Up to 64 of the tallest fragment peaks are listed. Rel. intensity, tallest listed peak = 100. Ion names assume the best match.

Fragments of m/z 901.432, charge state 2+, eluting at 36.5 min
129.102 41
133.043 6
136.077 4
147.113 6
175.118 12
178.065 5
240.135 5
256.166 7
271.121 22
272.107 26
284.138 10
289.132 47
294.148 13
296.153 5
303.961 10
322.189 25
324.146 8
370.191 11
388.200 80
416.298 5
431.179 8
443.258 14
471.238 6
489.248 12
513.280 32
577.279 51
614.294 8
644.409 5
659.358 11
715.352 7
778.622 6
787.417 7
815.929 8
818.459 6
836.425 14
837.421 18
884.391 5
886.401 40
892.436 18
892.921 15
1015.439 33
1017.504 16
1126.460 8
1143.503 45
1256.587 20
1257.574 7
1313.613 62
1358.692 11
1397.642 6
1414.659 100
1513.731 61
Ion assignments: 133.043 [a1] | 136.077 [immonium Y] | 175.118 [y1] | 271.121 [b2-H2O] | 272.107 [b2-NH3] | 289.132 [b2] | 322.189 [y2] | 370.191 [b3-H2O] | 388.200 [b3] | 471.238 [b4-H2O] | 489.248 [b4] | 614.294 [y4] | 659.358 [b6] | 787.417 [b7] | 886.401 [y7] | 892.436 [p-H2O^2] | 892.921 [p-NH3^2] | 1015.439 [y8] | 1143.503 [y9] | 1256.587 [y10] | 1313.613 [y11] | 1397.642 [y12-NH3] | 1414.659 [y12] | 1513.731 [y13]
Interpretation: C(+57.02)KVTGLQEGNTYEFR
Confidence: 0.99
Modified residues: carbamidomethylation on C1; Bond coverage: 10 of 14; Organism: Mus musculus; Neutral mass: 1800.849 Da; Order not fixed by the main ion series: C1-K2, G9-T11, Y12-E13

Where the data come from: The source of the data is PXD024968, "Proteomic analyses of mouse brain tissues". Sample origin: Mus musculus. Protease: trypsin. Peptides were fragmented with HCD and the spectra were recorded on Q Exactive HF.